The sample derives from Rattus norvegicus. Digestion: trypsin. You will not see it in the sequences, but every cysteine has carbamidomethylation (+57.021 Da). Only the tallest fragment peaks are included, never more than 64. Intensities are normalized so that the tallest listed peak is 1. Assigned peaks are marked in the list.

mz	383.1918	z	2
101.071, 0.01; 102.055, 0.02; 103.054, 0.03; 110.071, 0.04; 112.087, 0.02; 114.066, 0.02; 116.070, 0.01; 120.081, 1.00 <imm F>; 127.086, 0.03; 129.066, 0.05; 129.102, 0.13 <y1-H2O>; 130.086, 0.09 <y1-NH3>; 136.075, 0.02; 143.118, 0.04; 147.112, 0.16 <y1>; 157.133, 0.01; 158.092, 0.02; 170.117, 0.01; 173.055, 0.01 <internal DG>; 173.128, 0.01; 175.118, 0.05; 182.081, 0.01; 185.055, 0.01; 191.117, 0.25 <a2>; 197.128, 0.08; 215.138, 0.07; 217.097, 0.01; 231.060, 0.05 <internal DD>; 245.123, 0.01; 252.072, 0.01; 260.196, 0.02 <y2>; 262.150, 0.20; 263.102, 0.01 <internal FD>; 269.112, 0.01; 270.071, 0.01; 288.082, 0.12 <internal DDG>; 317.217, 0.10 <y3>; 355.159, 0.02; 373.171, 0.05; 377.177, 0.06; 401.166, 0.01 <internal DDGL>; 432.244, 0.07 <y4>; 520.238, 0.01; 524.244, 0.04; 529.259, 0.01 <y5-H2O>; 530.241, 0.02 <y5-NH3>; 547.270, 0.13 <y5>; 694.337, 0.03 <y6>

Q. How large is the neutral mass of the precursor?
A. Applying (m/z − 1.00728) × 2 yields 764.369 Da.

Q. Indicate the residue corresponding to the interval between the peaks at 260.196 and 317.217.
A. The separation is 57.021, consistent with glycine (G) at residue mass 57.021.

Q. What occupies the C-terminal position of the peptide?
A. K = lysine.

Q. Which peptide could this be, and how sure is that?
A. AFDDGLK 99%

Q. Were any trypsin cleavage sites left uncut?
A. No, none.